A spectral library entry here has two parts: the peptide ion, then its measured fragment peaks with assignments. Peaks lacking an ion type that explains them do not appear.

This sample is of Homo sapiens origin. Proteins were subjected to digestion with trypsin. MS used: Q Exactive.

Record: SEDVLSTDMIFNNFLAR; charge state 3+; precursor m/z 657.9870
120.0810 3 Imm-F
175.1193 1 y1
189.0872 1 a2
217.0814 2 b2
246.1573 2 y2
304.1133 2 a3
332.1090 8 b3
359.2415 2 y3
376.1617 1 int FNN
403.1833 3 a4
417.1992 1 int LSTD
431.1773 6 b4
506.3080 5 y4
516.2659 2 a5
544.2602 4 b5
620.3534 13 y5
717.3677 5 y6-NH3
734.3956 36 y6
864.4367 17 y7-NH3
881.4630 100 y7
994.5469 26 y8
1125.5869 10 y9
Certainty: confident

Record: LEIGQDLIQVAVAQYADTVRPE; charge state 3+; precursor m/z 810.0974
136.0758 2 Imm-Y
200.1036 2 int AQ
201.1239 2 int TV
215.1390 3 a2
229.1188 2 int DL
243.1341 8 b2
245.1131 7 y2
299.1700 4 int IGQ
401.2145 9 y3
414.2017 3 int IGQD
500.2833 7 y4
530.7546 3 y9-H2O^2
601.3298 25 y5
638.3157 7 b6-H2O
656.3273 6 b6
716.3612 33 y6
751.3984 7 b7-H2O
769.4103 33 b7
787.3942 81 y7
882.4968 22 b8
950.4595 100 y8
1010.5523 52 b9
1078.5223 46 y9
1149.5511 97 y10
1248.6248 56 y11
1319.6526 41 y12
Certainty: confident

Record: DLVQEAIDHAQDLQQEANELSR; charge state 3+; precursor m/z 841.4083
201.1236 12 a2
229.1185 15 b2
262.1516 4 y2
328.1869 5 b3
357.1771 4 int VQE
464.7277 4 y8-H2O^2
504.2797 4 y4
528.7588 4 y9-H2O^2
585.2866 4 b5
618.3217 17 y5
689.3584 50 y6
800.3945 6 y7-H2O
818.4003 59 y7
819.8967 8 y14^2
929.4357 25 y8-NH3
946.4598 100 y8
969.4701 20 y17^2
1033.9915 29 y18^2
1057.4908 26 y9-NH3
1074.5229 65 y9
1089.5122 63 y19-NH3^2
1187.6053 40 y10
1220.5928 22 b11
1302.6271 45 y11
1335.6215 58 b12
1430.6823 64 y12
1501.7321 56 y13
Certainty: confident

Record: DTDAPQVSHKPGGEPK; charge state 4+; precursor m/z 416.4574
147.1128 1 y1
189.0869 8 a2
198.1233 1 int PQ-CO
199.0717 2 b2-H2O
217.0823 4 b2
226.1190 9 int PQ
226.1544 2 y2-H2O
244.1653 14 y2
266.1603 2 int HK
292.6548 6 y6^2
332.1081 2 b3
341.1463 13 int PGGE
385.1367 2 b4-H2O
420.8952 10 y12^3
469.2411 4 y5-H2O
518.2786 4 y10^2
549.2839 4 int PQVSH
573.8027 11 y11-NH3^2
584.3047 100 y6
630.8401 26 y12^2
712.4047 12 y7
Certainty: confident

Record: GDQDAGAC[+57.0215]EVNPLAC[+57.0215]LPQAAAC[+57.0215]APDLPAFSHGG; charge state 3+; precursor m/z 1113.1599
226.1190 3 int PQ
270.1204 2 y3
282.1808 1 int PLA
297.1564 5 int PQA
357.1509 2 y4
368.1946 3 int PQAA
439.2300 3 int PQAAA
487.1793 2 b5
504.2225 4 y5
540.2570 3 int PAFSH
575.2553 2 y6
599.2640 2 int PQAAAC[+57.0215]
615.2421 3 b7
641.3254 4 int PDLPAF
672.3105 44 y7
785.3964 25 y8
833.8885 13 y17^2
900.4182 5 y9
997.4753 100 y10
1003.3796 12 b10
1068.5109 34 y11
1117.4219 15 b11
1228.5448 46 y12
1299.5815 52 y13
1370.6185 36 y14
1441.6512 21 y15
1666.7632 79 y17
Certainty: confident

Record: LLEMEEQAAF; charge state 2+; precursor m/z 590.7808
120.0810 58 Imm-F
166.0864 79 y1
199.1804 27 a2
227.1756 24 b2
237.1234 28 y2
356.2176 41 b3
372.1216 12 int EME-H2O
374.1747 10 int LEM
387.1518 11 int EEQ
390.1337 30 int EME
487.2595 21 b4
598.2894 17 b5-H2O
616.3002 64 b5
745.3462 78 b6
873.4033 100 b7
944.4400 55 b8
Certainty: confident